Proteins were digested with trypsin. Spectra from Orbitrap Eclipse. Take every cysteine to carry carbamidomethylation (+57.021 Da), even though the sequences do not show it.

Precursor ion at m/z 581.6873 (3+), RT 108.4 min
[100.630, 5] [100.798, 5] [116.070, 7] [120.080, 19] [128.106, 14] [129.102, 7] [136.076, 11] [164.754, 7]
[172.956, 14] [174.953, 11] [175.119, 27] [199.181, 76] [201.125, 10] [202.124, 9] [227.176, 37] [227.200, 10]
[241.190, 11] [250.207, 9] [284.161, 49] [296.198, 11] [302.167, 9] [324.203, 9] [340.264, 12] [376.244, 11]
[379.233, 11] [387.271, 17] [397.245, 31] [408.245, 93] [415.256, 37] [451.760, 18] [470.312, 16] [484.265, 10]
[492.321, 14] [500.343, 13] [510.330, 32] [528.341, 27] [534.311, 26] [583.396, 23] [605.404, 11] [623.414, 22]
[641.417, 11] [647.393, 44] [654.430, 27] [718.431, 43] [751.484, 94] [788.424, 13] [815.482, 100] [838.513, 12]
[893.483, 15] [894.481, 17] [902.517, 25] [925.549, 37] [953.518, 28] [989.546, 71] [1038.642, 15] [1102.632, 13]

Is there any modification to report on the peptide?
Yes, it carries oxidation on M13.

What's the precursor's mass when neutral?
1742.040 Da, found by subtracting 1.00728 from the m/z and multiplying the difference by 3.

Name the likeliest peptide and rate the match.
* LLSTILLSSPAIM[Oxidation]LVR | 0.99

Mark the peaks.
815.482 -> y(7) | 751.484 -> y(7)-CH4SO | 408.245 -> y(7)^2 | 199.181 -> a(2) | 989.546 -> y(9) | 647.393 -> y(5) | 718.431 -> y(6) | 415.256 -> b(4) | 925.549 -> y(9)-CH4SO | 227.176 -> b(2) | 510.330 -> b(5)-H2O | 397.245 -> b(4)-H2O | 528.341 -> b(5) | 654.430 -> y(6)-CH4SO | 175.119 -> y(1) | 534.311 -> y(4) | 902.517 -> y(8) | 583.396 -> y(5)-CH4SO | 623.414 -> b(6)-H2O | 451.760 -> y(8)^2 | 387.271 -> y(3) | 470.312 -> y(4)-CH4SO | 1102.632 -> y(10) | 500.343 -> a(5) | 838.513 -> y(8)-CH4SO | 296.198 -> b(3)-H2O | 376.244 -> y(7)-CH4SO^2 | 201.125 -> int. LS | 324.203 -> y(5)^2

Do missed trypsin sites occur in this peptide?
No missed cleavages.

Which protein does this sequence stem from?
DEAD-box RNA helicase Q domain-containing protein (KIW84_024034, A0A9D4YFF8, Pisum sativum), residues 264 to 279; number of other genes with the same peptide: 3.

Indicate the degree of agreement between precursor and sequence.
We calculate m/z 581.6865, so the error is +1.4 ppm.

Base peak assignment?
That's y(7) at m/z 815.482, in other words the last 7 residues (PAIMLVR), charge 1+.